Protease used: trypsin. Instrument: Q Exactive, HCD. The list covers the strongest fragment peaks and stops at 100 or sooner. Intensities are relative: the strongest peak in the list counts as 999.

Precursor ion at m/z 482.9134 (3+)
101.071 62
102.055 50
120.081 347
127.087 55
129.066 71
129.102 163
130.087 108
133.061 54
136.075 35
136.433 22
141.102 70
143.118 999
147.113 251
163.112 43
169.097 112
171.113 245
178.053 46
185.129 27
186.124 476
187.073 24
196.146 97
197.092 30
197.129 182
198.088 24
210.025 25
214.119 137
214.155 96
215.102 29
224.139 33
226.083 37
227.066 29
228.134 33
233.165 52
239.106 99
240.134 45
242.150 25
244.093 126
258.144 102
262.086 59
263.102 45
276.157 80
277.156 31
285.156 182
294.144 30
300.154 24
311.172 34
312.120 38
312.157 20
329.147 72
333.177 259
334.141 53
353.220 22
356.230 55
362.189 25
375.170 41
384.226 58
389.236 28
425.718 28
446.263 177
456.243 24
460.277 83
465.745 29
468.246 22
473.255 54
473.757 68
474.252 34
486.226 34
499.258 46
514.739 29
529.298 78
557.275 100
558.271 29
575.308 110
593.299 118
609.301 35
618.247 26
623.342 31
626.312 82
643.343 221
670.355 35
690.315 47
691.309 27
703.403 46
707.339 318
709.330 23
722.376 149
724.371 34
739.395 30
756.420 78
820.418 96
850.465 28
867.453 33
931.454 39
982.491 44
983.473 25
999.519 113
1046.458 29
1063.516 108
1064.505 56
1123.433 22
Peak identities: 147.113 [y1] | 276.157 [y2] | 333.177 [y3] | 446.263 [y4] | 593.299 [y5] | 707.339 [y6] | 820.418 [y7] | 1063.516 [y9] | 171.113 [b2] | 285.156 [b3] | 384.226 [b4] | 499.258 [b5] | 129.102 [y1-H2O] | 130.087 [y1-NH3] | 258.144 [y2-H2O] | 529.298 [y5-CH4SO] | 643.343 [y6-CH4SO] | 690.315 [y6-NH3] | 931.454 [y8-NH3] | 465.745 [y8-H2O(2+)] | 999.519 [y9-CH4SO] | 609.301 [b6-H2O] | 722.376 [b7-H2O] | 983.473 [b9-H2O] | 143.118 [a2] | 356.230 [a4] | 186.124 [internal NV-CO] | 187.073 [internal GE] | 214.119 [internal NV] | 214.155 [internal QL-CO] | 215.102 [internal VD] | 228.134 [internal LN] | 242.150 [internal QL] | 244.093 [internal DQ] | 262.086 [internal NM(ox)] | 300.154 [internal LGE] | 329.147 [internal NVD] | 375.170 [internal LNM(ox)] | 101.071 [imm(Q)] | 102.055 [imm(E)]
Potential peptides:
1. GLNVDQLNM(ox)LGEK | 99%
PTMs: oxidation on M9; Chemical formula: C60H103N17O22S; Calculated monoisotopic mass: 1445.7184 Da; Share of listed intensity explained: 63%; Bond coverage: 11 of 12; Protein match: Signal transducer and activator of transcription 1-alpha/beta (STAT1, P42224); Protein positions: 513-525; Organism: Homo sapiens; Residues the ladder does not order: G1-L2